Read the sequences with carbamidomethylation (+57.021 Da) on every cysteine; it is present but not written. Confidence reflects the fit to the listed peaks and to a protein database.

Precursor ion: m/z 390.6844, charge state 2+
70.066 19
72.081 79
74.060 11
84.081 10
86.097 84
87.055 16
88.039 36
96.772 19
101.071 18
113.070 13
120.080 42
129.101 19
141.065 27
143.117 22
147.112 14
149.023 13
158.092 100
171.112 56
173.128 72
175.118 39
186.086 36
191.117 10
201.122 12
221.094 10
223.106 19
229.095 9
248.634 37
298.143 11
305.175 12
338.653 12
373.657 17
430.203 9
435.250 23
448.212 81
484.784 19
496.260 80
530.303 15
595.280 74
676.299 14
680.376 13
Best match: not identified

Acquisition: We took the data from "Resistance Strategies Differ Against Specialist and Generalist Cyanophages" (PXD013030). Experimental condition: organism: Synechococcus; treatment: cyanophage infection. Cleavage enzyme: trypsin. Acquired on Q Exactive with HCD.